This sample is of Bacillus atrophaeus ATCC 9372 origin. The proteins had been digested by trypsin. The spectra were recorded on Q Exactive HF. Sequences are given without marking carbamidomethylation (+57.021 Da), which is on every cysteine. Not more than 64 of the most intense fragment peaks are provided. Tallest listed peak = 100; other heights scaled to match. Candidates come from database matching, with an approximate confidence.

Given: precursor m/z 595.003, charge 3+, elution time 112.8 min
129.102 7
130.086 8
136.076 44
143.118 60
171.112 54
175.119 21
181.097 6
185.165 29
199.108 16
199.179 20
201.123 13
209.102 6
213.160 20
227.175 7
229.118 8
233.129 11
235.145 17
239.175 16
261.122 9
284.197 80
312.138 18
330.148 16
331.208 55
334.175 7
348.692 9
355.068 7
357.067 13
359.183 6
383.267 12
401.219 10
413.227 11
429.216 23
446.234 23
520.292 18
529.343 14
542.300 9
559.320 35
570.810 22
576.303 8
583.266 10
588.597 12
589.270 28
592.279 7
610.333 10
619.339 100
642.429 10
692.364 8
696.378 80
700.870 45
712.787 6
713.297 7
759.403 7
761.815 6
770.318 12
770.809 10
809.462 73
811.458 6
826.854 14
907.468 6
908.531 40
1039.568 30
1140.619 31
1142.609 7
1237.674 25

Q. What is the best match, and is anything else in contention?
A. GLLVYPTMVLHLDVGR
P(correct): 0.99

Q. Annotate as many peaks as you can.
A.
136.076	immonium Y
143.118	a2+
171.112	b2+
175.119	y1+
181.097	int(PT-H2O)
185.165	int(LV-CO)
199.108	int(PT)
199.179	int(LL-CO)
201.123	int(LD-CO)
213.160	int(LV)
227.175	int(LL)
229.118	int(LD)
233.129	int(YP-CO)
261.122	int(YP)
284.197	b3+
312.138	int(PTM-H2O)
330.148	int(PTM)
331.208	y3+
348.692	y6++
383.267	b4+
429.216	int(PTMV)
446.234	y4+
520.292	y9++
542.300	int(PTMVL)
559.320	y5+
570.810	y10++
610.333	y11-H2O++
619.339	y11++
692.364	y12-NH3++
696.378	y6+
700.870	y12++
809.462	y7+
908.531	y8+
1039.568	y9+
1140.619	y10+
1237.674	y11+